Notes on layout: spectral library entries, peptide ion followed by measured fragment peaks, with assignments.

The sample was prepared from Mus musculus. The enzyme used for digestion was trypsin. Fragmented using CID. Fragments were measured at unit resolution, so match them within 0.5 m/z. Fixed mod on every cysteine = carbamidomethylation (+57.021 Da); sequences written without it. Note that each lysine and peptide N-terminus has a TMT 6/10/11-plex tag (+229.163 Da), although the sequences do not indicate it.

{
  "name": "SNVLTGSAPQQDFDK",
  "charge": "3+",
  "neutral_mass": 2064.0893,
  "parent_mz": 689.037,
  "msms": [[376.19,25,"y1"],[435.65,33,"b7-18^2"],[471.29,82,"b8-18^2"],[473.25,13],[480.25,12],[491.24,26,"y2"],[502.50,11],[544.88,15],[553.86,207,"y7^2"],[558.18,25],[559.17,33],[576.32,12],[584.16,10],[589.26,24,"y8^2"],[618.23,12],[636.30,11],[638.32,15],[643.21,17],[653.07,32],[653.99,999],[655.21,30],[656.68,41,"b11^2"],[658.06,12],[660.80,24],[662.35,21],[667.32,15],[668.09,23],[670.74,17],[671.40,35],[672.17,35],[674.59,26],[676.06,18],[677.15,41],[679.94,30],[683.01,24,"prec-18^3"],[711.97,14],[731.85,12],[744.17,13],[753.23,23,"y4"],[778.92,13],[787.87,23,"b13^2"],[802.23,10],[836.16,11],[881.31,12],[888.33,11],[959.34,105,"b8"],[960.31,13,"b8 isotope"],[1106.29,54,"y7"],[1107.37,12,"y7 isotope"]]
}
Estimated confidence: confident, 99%

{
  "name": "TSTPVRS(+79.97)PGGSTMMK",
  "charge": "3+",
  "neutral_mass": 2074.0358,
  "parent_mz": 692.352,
  "msms": [[376.20,12],[436.27,35,"b6^2"],[445.21,16],[461.65,14],[470.84,232,"y7^2 or b7-98^2"],[507.17,16],[510.57,18],[519.58,165],[543.13,14],[596.77,28,"b9^2"],[625.19,34,"b10^2"],[638.12,10],[644.92,11],[647.65,36],[649.59,23],[653.61,168],[657.34,14],[659.60,999,"prec-98^3"],[660.55,11],[661.34,14],[665.62,147],[671.45,22],[674.44,18],[675.89,14],[677.52,33],[680.26,266],[686.19,354,"prec-18^3"],[687.10,29],[688.15,10],[729.68,11],[739.20,17],[778.82,11],[850.57,15],[883.20,14],[909.94,13],[940.32,12],[1019.53,13],[1037.35,144,"y8"],[1038.57,30]]
}
Estimated confidence: fairly confident, 95%

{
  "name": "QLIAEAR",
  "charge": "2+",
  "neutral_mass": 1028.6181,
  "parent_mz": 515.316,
  "msms": [[158.03,21,"y1-17"],[175.10,58,"y1"],[186.03,16],[211.10,10],[228.20,11],[229.15,51],[230.20,46],[246.12,700,"y2"],[247.01,31],[330.19,24,"a1"],[343.12,17],[358.20,73],[376.36,19],[416.09,13],[429.12,11],[446.31,18],[461.71,24],[471.20,75,"b2"],[472.29,12,"b2 isotope"],[474.62,16],[475.33,13],[476.94,11],[479.52,30],[480.40,80],[483.10,33],[485.76,13],[487.05,26],[488.91,98],[490.33,18],[493.89,106],[497.84,29],[500.26,13],[504.03,62],[506.04,47],[506.75,89],[508.63,17],[509.51,23],[510.62,117],[559.14,40,"y5"],[560.06,14,"y5 isotope"],[584.26,110,"b3"],[585.25,15,"b3 isotope"],[601.31,35],[633.68,15],[634.99,11],[649.22,26],[655.22,104,"b4"],[656.08,12,"b4 isotope"],[672.20,84,"y6"],[673.20,14,"y6 isotope"],[685.85,15],[756.24,48],[783.47,26],[784.21,999,"b5"],[785.19,138,"b5 isotope"],[800.20,38],[855.27,104,"b6"],[856.24,17,"b6 isotope"],[871.32,39],[872.27,57],[873.24,39],[874.31,62],[875.34,33]]
}
Estimated confidence: fairly confident, 95%

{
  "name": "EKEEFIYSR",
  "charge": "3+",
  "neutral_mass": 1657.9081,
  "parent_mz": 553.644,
  "msms": [[174.99,46,"y1"],[230.17,50],[245.03,23,"y2-17"],[330.99,21,"a1"],[344.63,25],[358.97,73,"b1"],[376.15,22],[404.47,17],[408.11,39],[409.27,46],[414.07,16],[423.30,153,"b3^2"],[425.29,28],[432.03,67],[473.66,71],[487.71,282,"b4^2"],[501.11,21],[518.56,59],[521.41,141],[523.05,17],[523.86,102],[527.28,88],[528.04,21],[531.38,27],[532.53,109],[533.89,23],[535.54,37],[538.02,108,"y4"],[539.05,282],[541.66,52],[543.99,200],[545.10,25],[546.57,18],[547.57,484,"prec-18^3"],[561.28,225,"b5^2"],[603.78,75],[615.43,19],[617.82,442,"b6^2"],[621.73,19],[636.56,25],[642.01,18],[650.82,169,"y8^2"],[676.06,44],[685.33,167,"y5"],[686.31,28,"y5 isotope"],[687.04,18],[698.53,16],[699.29,343,"b7^2"],[706.33,36],[715.32,164],[728.77,17],[729.39,19],[733.58,96,"b8-18^2"],[742.87,405,"b8^2"],[744.58,17],[751.16,999],[752.47,916],[765.26,17],[766.38,31],[814.18,67,"y6"],[827.04,17],[932.90,18],[943.17,22,"y7"],[948.22,17]]
}
Estimated confidence: confident, 99%